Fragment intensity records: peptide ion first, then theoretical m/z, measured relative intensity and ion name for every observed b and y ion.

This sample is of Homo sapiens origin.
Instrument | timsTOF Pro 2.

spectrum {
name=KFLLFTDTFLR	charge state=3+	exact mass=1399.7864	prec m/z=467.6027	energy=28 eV
| peak_mz | Abund | assignment |
| --- | --- | --- |
| 389.255 | 40 | b3 |
| 435.271 | 17 | y3 |
| 502.339 | 66 | b4 |
| 536.319 | 100 | y4 |
| 649.407 | 54 | b5 |
| 651.346 | 59 | y5 |
| 750.455 | 71 | b6 |
| 752.394 | 67 | y6 |
| 865.482 | 45 | b7 |
}

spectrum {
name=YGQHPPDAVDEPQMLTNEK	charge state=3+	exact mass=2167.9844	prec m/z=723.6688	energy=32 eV
| peak_mz | Abund | assignment |
| --- | --- | --- |
| 349.151 | 52 | b3 |
| 390.198 | 41 | y3 |
| 432.218 | 34 | y7^2 |
| 433.693 | 42 | b8^2 |
| 480.745 | 96 | y8^2 |
| 483.227 | 48 | b9^2 |
| 486.210 | 37 | b4 |
| 491.246 | 28 | y4 |
| 540.741 | 59 | b10^2 |
| 583.262 | 23 | b5 |
| 602.779 | 100 | y10^2 |
| 604.330 | 36 | y5 |
| 605.262 | 48 | b11^2 |
| 653.789 | 31 | b12^2 |
| 717.818 | 41 | b13^2 |
| 735.371 | 39 | y6 |
| 783.338 | 37 | b14^2 |
| 795.342 | 29 | b7 |
| 839.880 | 11 | b15^2 |
| 842.398 | 33 | y15^2 |
| 863.429 | 29 | y7 |
| 866.379 | 25 | b8 |
| 960.482 | 83 | y8 |
| 965.448 | 23 | b9 |
| 1080.474 | 25 | b10 |
| 1089.525 | 17 | y9 |
| 1204.551 | 15 | y10 |
| 1209.517 | 22 | b11 |
}

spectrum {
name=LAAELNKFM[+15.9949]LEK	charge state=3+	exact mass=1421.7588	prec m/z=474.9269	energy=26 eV
| peak_mz | Abund | assignment |
| --- | --- | --- |
| 389.239 | 21 | y3 |
| 463.244 | 23 | y7^2 |
| 498.292 | 14 | b5 |
| 519.786 | 60 | y8^2 |
| 536.275 | 19 | y4 |
| 574.313 | 31 | b10^2 |
| 584.308 | 36 | y9^2 |
| 619.826 | 100 | y10^2 |
| 655.345 | 84 | y11^2 |
| 683.343 | 17 | y5 |
| 740.430 | 32 | b7 |
| 811.438 | 27 | y6 |
| 925.481 | 36 | y7 |
| 1038.565 | 17 | y8 |
}

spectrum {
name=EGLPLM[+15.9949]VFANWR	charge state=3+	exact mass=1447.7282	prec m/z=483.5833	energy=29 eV
| peak_mz | Abund | assignment |
| --- | --- | --- |
| 361.198 | 90 | y2 |
| 397.208 | 55 | b4 |
| 475.241 | 73 | y3 |
| 510.292 | 72 | b5 |
| 546.278 | 74 | y4 |
| 657.328 | 85 | b6 |
| 693.347 | 62 | y5 |
| 792.415 | 100 | y6 |
}

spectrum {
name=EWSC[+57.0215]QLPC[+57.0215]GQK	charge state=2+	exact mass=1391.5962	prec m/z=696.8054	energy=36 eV
| peak_mz | Abund | assignment |
| --- | --- | --- |
| 316.129 | 28 | b2 |
| 332.193 | 56 | y3 |
| 403.161 | 32 | b3 |
| 492.223 | 22 | y4 |
| 563.192 | 28 | b4 |
| 589.276 | 100 | y5 |
| 691.250 | 27 | b5 |
| 702.360 | 37 | y6 |
| 804.334 | 22 | b6 |
| 830.419 | 31 | y7 |
| 990.450 | 19 | y8 |
| 1077.482 | 38 | y9 |
}

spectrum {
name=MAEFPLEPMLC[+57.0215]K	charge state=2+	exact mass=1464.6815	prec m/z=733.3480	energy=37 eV
| peak_mz | Abund | assignment |
| --- | --- | --- |
| 332.127 | 60 | b3 |
| 420.228 | 22 | y3 |
| 479.196 | 73 | b4 |
| 576.249 | 63 | b5 |
| 648.321 | 85 | y5 |
| 777.363 | 30 | y6 |
| 890.447 | 35 | y7 |
| 987.500 | 100 | y8 |
| 1134.569 | 46 | y9 |
}

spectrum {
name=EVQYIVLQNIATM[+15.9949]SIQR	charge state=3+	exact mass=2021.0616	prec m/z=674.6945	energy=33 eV
| peak_mz | Abund | assignment |
| --- | --- | --- |
| 357.177 | 100 | b3 |
| 411.711 | 98 | y7^2 |
| 416.262 | 88 | y3 |
| 503.294 | 57 | y4 |
| 520.240 | 53 | b4 |
| 633.324 | 43 | b5 |
| 650.329 | 57 | y5 |
| 732.393 | 58 | b6 |
| 751.377 | 49 | y6 |
| 822.414 | 54 | y7 |
| 845.477 | 73 | b7 |
| 973.535 | 86 | b8 |
| 1087.578 | 14 | b9 |
| 1177.599 | 41 | y10 |
}

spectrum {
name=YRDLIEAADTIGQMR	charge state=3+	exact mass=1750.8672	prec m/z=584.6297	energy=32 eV
| peak_mz | Abund | assignment |
| --- | --- | --- |
| 431.227 | 100 | b7^2 |
| 491.239 | 94 | y4 |
| 546.261 | 62 | y10^2 |
| 604.324 | 56 | y5 |
| 661.367 | 47 | b5 |
| 790.409 | 65 | b6 |
| 820.398 | 14 | y7 |
| 891.435 | 12 | y8 |
| 932.484 | 39 | b8 |
| 962.472 | 34 | y9 |
| 1148.558 | 28 | b10 |
}

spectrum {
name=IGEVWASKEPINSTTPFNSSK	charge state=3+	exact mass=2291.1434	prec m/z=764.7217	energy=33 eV
| peak_mz | Abund | assignment |
| --- | --- | --- |
| 234.145 | 52 | y2 |
| 300.155 | 64 | b3 |
| 340.174 | 48 | y6^2 |
| 390.698 | 100 | y7^2 |
| 399.224 | 88 | b4 |
| 435.220 | 69 | y4 |
| 441.222 | 41 | y8^2 |
| 541.759 | 71 | y10^2 |
| 549.285 | 62 | b10^2 |
| 582.288 | 26 | y5 |
| 585.303 | 48 | b5 |
| 605.827 | 60 | b11^2 |
| 646.828 | 44 | y12^2 |
| 656.340 | 43 | b6 |
| 662.848 | 51 | b12^2 |
| 679.341 | 55 | y6 |
| 706.364 | 79 | b13^2 |
| 743.372 | 84 | b7 |
| 756.888 | 62 | b14^2 |
| 780.389 | 58 | y7 |
| 807.412 | 66 | b15^2 |
| 818.912 | 54 | y15^2 |
| 854.431 | 60 | y16^2 |
| 855.938 | 48 | b16^2 |
| 871.467 | 32 | b8 |
| 881.436 | 29 | y8 |
| 947.471 | 50 | y17^2 |
| 968.468 | 71 | y9 |
| 986.494 | 58 | b18^2 |
| 997.005 | 63 | y18^2 |
| 1000.510 | 45 | b9 |
| 1082.511 | 60 | y10 |
| 1090.037 | 59 | y20^2 |
| 1195.595 | 59 | y11 |
| 1210.647 | 33 | b11 |
| 1292.648 | 51 | y12 |
| 1512.769 | 24 | b14 |
}

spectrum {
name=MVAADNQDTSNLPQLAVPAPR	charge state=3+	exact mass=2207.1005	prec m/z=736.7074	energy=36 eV
| peak_mz | Abund | assignment |
| --- | --- | --- |
| 343.209 | 22 | y3 |
| 373.190 | 18 | b4 |
| 426.259 | 16 | y8^2 |
| 440.262 | 70 | y4 |
| 474.785 | 30 | y9^2 |
| 488.217 | 23 | b5 |
| 531.327 | 22 | y10^2 |
| 539.330 | 28 | y5 |
| 602.260 | 10 | b6 |
| 610.367 | 50 | y6 |
| 723.451 | 17 | y7 |
| 730.319 | 23 | b7 |
| 803.931 | 19 | y15^2 |
| 845.346 | 25 | b8 |
| 851.510 | 25 | y8 |
| 946.393 | 13 | b9 |
| 948.562 | 100 | y9 |
| 1033.426 | 9 | b10 |
| 1147.468 | 16 | b11 |
| 1175.690 | 15 | y11 |
| 1260.552 | 19 | b12 |
| 1478.796 | 7 | y14 |
}

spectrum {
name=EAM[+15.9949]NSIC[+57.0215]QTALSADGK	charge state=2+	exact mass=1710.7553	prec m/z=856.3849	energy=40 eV
| peak_mz | Abund | assignment |
| --- | --- | --- |
| 319.161 | 69 | y3 |
| 348.122 | 56 | b3 |
| 390.198 | 66 | y4 |
| 462.165 | 61 | b4 |
| 477.230 | 54 | y5 |
| 549.197 | 72 | b5 |
| 590.314 | 100 | y6 |
| 661.352 | 86 | y7 |
| 662.281 | 53 | b6 |
| 762.399 | 40 | y8 |
| 822.312 | 35 | b7 |
| 890.458 | 48 | y9 |
| 950.371 | 36 | b8 |
| 1050.488 | 96 | y10 |
| 1051.418 | 25 | b9 |
| 1122.455 | 46 | b10 |
| 1163.573 | 60 | y11 |
| 1235.539 | 10 | b11 |
| 1250.604 | 44 | y12 |
| 1322.572 | 38 | b12 |
| 1364.647 | 32 | y13 |
}

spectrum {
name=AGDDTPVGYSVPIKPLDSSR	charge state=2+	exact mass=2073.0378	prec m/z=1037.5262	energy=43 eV
| peak_mz | Abund | assignment |
| --- | --- | --- |
| 349.183 | 100 | y3 |
| 460.167 | 93 | b5 |
| 656.289 | 44 | b7 |
| 674.347 | 66 | y6 |
| 915.526 | 52 | y8 |
| 963.405 | 83 | b10 |
| 1012.579 | 34 | y9 |
| 1062.474 | 88 | b11 |
}

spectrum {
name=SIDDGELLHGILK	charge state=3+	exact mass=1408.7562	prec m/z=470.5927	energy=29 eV
| peak_mz | Abund | assignment |
| --- | --- | --- |
| 430.302 | 32 | y4 |
| 547.814 | 100 | y10^2 |
| 567.361 | 52 | y5 |
| 605.327 | 27 | y11^2 |
| 680.445 | 44 | y6 |
| 793.529 | 37 | y7 |
| 922.572 | 35 | y8 |
| 979.594 | 11 | y9 |
}